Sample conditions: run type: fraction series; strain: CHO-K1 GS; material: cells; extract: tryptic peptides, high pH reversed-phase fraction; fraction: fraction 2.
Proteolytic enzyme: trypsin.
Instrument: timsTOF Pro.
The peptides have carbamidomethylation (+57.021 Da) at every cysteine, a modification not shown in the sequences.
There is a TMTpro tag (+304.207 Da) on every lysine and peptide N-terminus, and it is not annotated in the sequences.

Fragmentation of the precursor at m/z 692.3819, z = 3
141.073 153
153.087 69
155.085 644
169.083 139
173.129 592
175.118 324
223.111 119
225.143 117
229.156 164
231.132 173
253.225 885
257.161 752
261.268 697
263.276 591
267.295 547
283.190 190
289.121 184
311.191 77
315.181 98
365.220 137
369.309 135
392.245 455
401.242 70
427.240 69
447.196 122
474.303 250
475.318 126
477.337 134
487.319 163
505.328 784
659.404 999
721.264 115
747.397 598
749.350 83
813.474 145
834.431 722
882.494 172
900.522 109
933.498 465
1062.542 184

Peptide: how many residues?
Residues: 18.

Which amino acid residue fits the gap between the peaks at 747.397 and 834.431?
A difference of 87.034 is observed; it matches serine (S), residue mass 87.032.

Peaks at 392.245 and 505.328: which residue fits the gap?
A difference of 113.083 is observed; it matches leucine or isoleucine (L/I), residue mass 113.084.

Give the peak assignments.
175.12 = y1 +R, 474.30 = y4 +SIV, 747.40 = y7 +GTD, 834.43 = y8 +S, 933.50 = y9 +V, 1062.54 = y10 +E, 392.25 = b1 +S, 505.33 = b2 +I, 659.40 = b4 +PG, 813.47 = b6 +PG, 257.16 = y2-NH3, 487.32 = b2-H2O, 882.49 = b7-H2O, 477.34 = a2, 365.22 = internal IPGP

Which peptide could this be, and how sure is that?
* SIPGPGSLEVSGTDSIVR (99%)

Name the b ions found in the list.
b1, b2, b4 and b6.

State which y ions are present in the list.
y1, y4, y7, y8, y9 and y10.

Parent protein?
Monofunctional C1-tetrahydrofolate synthase, mitochondrial (Mthfd1l, G3GU10), residues 56 to 73.

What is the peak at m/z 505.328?
Assignment for m/z 505.328: b2, i.e. the first 2 residues (SI), charge 1+.